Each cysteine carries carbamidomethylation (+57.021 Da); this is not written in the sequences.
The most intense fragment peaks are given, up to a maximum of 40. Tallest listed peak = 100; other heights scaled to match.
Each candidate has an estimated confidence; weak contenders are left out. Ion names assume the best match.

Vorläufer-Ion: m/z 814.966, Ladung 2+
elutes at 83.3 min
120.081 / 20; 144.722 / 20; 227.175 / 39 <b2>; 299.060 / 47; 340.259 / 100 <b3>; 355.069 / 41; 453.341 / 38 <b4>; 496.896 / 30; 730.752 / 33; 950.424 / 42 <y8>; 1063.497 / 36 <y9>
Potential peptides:
#1 LLLLLLGCAVQCQK	90%
Modified residues: only the fixed ones
Calculated mass: 1627.9154 Da
Explained intensity: 57%
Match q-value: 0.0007
Observed mass: 1627.917 Da

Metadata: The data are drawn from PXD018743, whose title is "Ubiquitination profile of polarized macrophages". The sample comes from Mus musculus. Conditions of this sample: material: macrophages; treatment: lipopolysaccharide; extract: K-ε-GG ubiquitin remnant peptide enrichment. The digesting enzyme was trypsin. Instrument = Q Exactive; fragmentation = HCD.